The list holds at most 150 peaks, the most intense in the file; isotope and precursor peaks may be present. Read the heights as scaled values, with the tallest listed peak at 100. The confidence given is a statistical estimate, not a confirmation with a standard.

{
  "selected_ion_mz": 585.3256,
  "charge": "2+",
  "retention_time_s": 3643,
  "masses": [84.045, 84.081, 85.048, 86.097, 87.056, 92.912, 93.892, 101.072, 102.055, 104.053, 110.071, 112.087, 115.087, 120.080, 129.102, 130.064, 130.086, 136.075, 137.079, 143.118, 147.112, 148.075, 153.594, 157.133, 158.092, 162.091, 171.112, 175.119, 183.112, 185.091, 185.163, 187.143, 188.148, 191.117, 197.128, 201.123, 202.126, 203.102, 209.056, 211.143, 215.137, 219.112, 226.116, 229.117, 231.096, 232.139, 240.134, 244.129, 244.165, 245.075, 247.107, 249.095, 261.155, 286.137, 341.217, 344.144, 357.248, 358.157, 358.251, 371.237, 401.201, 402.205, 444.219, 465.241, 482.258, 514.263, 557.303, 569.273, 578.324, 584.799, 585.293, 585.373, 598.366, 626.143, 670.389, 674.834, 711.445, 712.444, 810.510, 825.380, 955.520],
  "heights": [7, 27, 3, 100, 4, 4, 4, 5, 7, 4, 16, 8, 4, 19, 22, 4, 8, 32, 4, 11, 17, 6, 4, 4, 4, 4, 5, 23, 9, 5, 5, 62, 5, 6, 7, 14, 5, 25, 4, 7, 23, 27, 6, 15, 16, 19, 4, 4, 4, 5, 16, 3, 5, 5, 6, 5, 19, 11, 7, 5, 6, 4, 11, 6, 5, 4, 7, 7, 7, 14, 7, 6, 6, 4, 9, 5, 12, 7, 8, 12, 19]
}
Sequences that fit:
  TIADVILPDGR 99%
Modified residues: none; Calculated monoisotopic mass: 1168.6452 Da; Precursor error: -7.3 ppm; Source protein: Putative Micrococcal nuclease-like nuclease (NITMOv2_1938, A0A0K2GCN5); Taxon: Nitrospira moscoviensis; Neutral mass: 1168.637 Da; Order not fixed by the main ion series: T1-I2, A3-D4, P8-D9
Ion assignments: 86.097 imm L/I, 112.087 imm R-NH3, 158.092 y1-NH3, 175.119 y1, 187.143 a2, 188.148 a2 isotope, 197.128 b2-H2O, 215.137 b2, 232.139 y2, 286.137 int ADV, 401.201 b4, 444.219 y4, 482.258 b5-H2O, 557.303 y5, 670.389 y6, 955.520 y9

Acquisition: Taxon: Nitrospira moscoviensis. Experimental condition: run type: fraction series; strain: M-1; genome: NZ_CP011801.1; material: cells; medium: NOB mineral salts medium with nitrite; setting: membrane bioreactor, steady state; extract: soluble protein fraction, high pH reversed-phase fractionated; fraction: high pH fraction 4. Proteolytic enzyme: trypsin. Analysis was carried out on Q Exactive.